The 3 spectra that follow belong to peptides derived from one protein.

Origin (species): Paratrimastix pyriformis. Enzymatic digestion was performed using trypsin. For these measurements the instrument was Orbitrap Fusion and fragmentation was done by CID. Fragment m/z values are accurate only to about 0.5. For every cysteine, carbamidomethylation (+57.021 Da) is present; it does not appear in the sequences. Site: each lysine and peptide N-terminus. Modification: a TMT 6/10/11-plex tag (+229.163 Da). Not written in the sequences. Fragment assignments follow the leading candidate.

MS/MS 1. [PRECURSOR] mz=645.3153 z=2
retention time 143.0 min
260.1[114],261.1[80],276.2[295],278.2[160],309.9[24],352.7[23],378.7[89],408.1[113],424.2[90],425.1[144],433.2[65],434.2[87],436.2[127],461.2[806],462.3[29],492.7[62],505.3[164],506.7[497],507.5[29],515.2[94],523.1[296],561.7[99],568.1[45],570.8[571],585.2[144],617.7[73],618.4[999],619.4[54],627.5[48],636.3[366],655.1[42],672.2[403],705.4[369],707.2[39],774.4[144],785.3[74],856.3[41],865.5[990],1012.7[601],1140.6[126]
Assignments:
260.1  y2-H2O+
278.2  y2+
408.1  y3-NH3+
425.1  y3+
434.2  b2+
505.3  b3+
568.1  y4-NH3+
585.2  y4+
618.4  b4+
619.4  b4+ iso1
636.3  precursor-H2O++
672.2  y5+
705.4  b5+
785.3  y6+
856.3  y7+
865.5  b6+
1012.7  b7+
1140.6  b8+
Peptide candidates: {"GFALSCFQM": "99%"}

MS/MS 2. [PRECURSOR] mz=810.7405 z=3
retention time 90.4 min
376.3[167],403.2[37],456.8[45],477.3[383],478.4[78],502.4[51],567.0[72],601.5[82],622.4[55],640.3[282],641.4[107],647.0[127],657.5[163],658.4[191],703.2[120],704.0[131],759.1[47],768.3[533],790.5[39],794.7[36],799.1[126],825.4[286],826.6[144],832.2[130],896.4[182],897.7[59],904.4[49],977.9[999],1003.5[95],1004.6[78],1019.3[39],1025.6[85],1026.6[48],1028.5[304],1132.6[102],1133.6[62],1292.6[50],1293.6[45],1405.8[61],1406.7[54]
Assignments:
376.3  y1+
477.3  y2+
478.4  y2+ iso1
567.0  b8++
622.4  y3-H2O+
640.3  y3+
641.4  y3+ iso1
647.0  b9++
657.5  b4+
703.2  b10++
768.3  y4+
825.4  y5+
826.6  y5+ iso1
832.2  b13++
896.4  y6+
904.4  b6+
977.9  b15++
1003.5  b7+
1004.6  b7+ iso1
1025.6  y7+
1026.6  y7+ iso1
1028.5  b16++
1132.6  b8+
1133.6  b8+ iso1
1292.6  b9+
1293.6  b9+ iso1
1405.8  b10+
1406.7  b10+ iso1
Peptide candidates: {"AVEQSCVECIEAGQYTK": "99%"}

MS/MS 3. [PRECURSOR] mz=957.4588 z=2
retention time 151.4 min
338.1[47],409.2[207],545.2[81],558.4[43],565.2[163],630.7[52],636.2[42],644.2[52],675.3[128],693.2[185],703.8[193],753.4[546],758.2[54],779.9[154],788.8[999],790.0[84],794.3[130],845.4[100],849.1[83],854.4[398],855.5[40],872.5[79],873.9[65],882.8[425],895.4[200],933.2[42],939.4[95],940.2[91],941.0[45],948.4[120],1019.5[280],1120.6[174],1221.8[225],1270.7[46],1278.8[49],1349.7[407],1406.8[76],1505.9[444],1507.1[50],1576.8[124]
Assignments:
338.1  y3+
409.2  y4+
545.2  b2+
565.2  y6+
636.2  y7+
675.3  y8-H2O+
693.2  y8+
794.3  y9+
854.4  b5-H2O+
872.5  b5+
895.4  y10+
948.4  precursor-H2O++
1019.5  b6+
1120.6  b7+
1270.7  y13+
1278.8  b9+
1349.7  b10+
1406.8  b11+
1505.9  b12+
1576.8  b13+
Peptide candidates: {"WEVNNFTTGAGVAMGM": "99%"}

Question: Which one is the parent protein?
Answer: Isocitrate dehydrogenase [NADP] (PAPYR_1538, A0ABQ8USP9).

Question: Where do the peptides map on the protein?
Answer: WEVNNFTTGAGVAMGM (168-183), GFALSCFQM (192-200), AVEQSCVECIEAGQYTK (359-375).

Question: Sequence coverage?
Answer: 42 of 415 residues; coverage 10%.